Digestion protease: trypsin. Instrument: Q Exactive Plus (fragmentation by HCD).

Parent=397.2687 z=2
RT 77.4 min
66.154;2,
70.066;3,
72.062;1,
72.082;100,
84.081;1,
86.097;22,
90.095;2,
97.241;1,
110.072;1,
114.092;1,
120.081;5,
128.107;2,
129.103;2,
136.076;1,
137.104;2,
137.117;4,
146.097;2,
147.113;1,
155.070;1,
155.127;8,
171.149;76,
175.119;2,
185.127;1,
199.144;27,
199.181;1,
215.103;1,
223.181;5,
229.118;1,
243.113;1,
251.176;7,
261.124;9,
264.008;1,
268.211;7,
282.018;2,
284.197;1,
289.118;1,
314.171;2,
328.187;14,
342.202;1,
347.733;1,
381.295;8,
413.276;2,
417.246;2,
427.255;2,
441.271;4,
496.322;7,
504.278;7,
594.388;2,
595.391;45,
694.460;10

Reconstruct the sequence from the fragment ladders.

The 2+ precursor at m/z 397.2687 corresponds to a neutral mass of 792.523 Da.

Start at 19.018 (water plus a proton) and follow the y series from the C-terminus:
y1 155.127: +136.109 = K(+8.01)
y2 268.211: +113.084 = L/I
y3 381.295: +113.084 = L/I
y4 496.322: +115.027 = D
y5 595.391: +99.069 = V
y6 694.460: +99.069 = V
Mass difference, last y ion to MH+: 99.07 = V

VVVDLLK[+8.0142] is the matched peptide, and its calculated mass is 792.520 Da. The steps do not tell L from I, so the letters chosen there are not shown by the ladders.

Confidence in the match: 99%
Fragment annotation: immonium V (72.082); a2 (171.149); y5 (595.391); b2 (199.144); immonium L/I (86.097); internal VDL (328.187); y6 (694.460); y1 (155.127); y3 (381.295); y2 (268.211); y4 (496.322); y1-H2O (137.117); internal VDLL (441.271); internal VVDL (427.255); internal VVD (314.171); internal DLL (342.202); internal DL (229.118); internal VD (215.103); y6^2+ (347.733)